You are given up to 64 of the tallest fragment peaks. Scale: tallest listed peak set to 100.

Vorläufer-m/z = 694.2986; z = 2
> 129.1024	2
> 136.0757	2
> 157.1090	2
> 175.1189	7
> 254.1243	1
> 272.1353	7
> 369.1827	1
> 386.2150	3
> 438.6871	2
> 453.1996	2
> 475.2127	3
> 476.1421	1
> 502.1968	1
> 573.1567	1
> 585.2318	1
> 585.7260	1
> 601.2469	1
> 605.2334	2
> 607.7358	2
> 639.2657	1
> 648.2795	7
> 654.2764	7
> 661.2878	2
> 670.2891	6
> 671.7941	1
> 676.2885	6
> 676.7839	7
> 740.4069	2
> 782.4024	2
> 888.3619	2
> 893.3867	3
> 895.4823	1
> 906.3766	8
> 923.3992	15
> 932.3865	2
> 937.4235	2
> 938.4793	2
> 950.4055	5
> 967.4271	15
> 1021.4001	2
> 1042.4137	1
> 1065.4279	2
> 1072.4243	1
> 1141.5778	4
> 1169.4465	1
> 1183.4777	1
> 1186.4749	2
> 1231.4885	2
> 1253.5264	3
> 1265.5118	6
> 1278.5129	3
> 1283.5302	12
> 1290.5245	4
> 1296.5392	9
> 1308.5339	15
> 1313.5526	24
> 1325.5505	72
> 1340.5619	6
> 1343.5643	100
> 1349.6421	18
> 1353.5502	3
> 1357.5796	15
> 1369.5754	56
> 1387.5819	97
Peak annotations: 175.1189 y1, 272.1353 y2-NH3, 386.2150 y3, 1065.4279 y10-NH3, 136.0757 immonium Y, 157.1090 y1-H2O, 740.4069 y7-H2O, 573.1567 b5, 369.1827 y3-NH3
What it could be:
1) AAYDNGTSAIPNR with a calcium ion in place of two protons (+37.947 Da); the site is not settled, 0.30

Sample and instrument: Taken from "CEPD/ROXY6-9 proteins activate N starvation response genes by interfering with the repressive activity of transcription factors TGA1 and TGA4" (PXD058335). Material from Arabidopsis thaliana was analysed. Sample conditions: strain: Col-0; material: root; treatment: biotin 150 µM, 1 h; extract: streptavidin pull-down of biotinylated proteins. Protease used: trypsin. Data acquired on Q Exactive HF. Fragments with a clear isotope pattern were recalculated as singly charged ions.